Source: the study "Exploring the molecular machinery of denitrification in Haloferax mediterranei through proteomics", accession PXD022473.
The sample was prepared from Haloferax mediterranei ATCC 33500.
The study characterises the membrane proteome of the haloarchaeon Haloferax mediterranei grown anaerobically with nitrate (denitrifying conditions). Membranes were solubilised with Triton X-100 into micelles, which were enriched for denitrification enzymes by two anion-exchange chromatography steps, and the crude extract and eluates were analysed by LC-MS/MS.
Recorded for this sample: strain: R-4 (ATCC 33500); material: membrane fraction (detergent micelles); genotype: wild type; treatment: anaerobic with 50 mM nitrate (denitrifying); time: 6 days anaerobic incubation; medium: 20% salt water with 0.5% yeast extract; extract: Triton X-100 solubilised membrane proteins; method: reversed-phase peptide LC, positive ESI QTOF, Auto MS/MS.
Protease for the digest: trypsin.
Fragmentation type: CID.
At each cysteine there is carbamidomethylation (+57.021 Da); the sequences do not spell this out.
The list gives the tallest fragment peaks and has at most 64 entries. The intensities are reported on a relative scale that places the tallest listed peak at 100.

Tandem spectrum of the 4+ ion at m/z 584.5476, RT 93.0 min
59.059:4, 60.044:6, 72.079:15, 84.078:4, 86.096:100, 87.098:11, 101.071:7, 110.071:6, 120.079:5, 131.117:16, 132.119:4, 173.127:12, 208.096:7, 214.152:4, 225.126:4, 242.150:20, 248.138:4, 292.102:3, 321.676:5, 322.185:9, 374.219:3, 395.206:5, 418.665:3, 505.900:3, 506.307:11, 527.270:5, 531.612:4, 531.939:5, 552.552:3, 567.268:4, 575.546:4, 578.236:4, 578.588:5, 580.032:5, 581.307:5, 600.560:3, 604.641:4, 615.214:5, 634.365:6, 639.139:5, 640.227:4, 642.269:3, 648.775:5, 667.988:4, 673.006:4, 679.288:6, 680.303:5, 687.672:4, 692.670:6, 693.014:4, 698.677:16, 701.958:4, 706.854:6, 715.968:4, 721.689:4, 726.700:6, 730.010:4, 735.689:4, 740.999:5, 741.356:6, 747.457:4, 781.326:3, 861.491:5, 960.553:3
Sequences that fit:
  IQTDADVHGDTISVNLQALFR plus a sodium ion in place of a proton (+21.982 Da), site not determined - 0.40
What each peak is:
ion	m/z
Imm-S	60.044
Imm-V	72.079
Imm-L/I	86.096
Imm-L/I isotope	87.098
Imm-Q	101.071
Imm-H	110.071
Imm-F	120.079
a2	214.152
b2-NH3	225.126
b2	242.150
y2	322.185
y4	506.307
y14^3	531.612
y5	634.365
y19^3	698.677
y20^3	741.356
y6	747.457
y7	861.491
y8	960.553